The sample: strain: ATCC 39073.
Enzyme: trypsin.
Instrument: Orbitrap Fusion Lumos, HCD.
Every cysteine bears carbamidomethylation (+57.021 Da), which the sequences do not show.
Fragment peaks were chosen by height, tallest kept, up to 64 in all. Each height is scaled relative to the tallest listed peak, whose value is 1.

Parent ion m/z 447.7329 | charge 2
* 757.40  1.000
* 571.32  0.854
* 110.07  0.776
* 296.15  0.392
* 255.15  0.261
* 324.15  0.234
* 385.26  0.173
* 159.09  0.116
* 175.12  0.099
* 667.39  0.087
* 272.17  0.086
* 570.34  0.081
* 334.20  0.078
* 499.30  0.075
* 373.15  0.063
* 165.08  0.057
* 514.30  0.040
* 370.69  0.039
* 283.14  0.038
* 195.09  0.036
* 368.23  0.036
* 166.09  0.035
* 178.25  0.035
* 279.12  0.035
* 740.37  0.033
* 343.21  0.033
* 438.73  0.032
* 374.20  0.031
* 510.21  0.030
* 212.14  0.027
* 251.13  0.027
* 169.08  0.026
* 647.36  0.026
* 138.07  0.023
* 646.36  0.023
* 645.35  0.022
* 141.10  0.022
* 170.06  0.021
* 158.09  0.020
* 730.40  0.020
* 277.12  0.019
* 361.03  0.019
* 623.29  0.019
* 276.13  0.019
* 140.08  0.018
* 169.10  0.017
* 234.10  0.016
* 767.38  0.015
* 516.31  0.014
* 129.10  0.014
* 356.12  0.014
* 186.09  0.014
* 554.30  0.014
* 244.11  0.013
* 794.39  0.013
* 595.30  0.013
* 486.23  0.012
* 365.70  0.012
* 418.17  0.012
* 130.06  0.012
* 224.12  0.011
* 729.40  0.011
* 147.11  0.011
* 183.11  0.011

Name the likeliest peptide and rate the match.
HWGELPR (very high, 99%)

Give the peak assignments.
110.07 -> immonium H; 158.09 -> y1-NH3+; 159.09 -> immonium W; 175.12 -> y1+; 244.11 -> internal WG; 255.15 -> y2-NH3+; 272.17 -> y2+; 296.15 -> a2+; 324.15 -> b2+; 368.23 -> y3-NH3+; 370.69 -> y6-NH3++; 373.15 -> internal WGE; 385.26 -> y3+; 438.73 -> precursor-H2O++; 486.23 -> internal WGEL; 510.21 -> b4+; 514.30 -> y4+; 554.30 -> y5-NH3+; 571.32 -> y5+; 595.30 -> a5+; 623.29 -> b5+; 740.37 -> y6-NH3+; 757.40 -> y6+
Another precursor seems to contribute: GGLPAGVPAR, 2+, precursor 447.76. Ions: 343.21 -> y3+; 499.30 -> y5+; 570.34 -> y6+; 667.39 -> y7+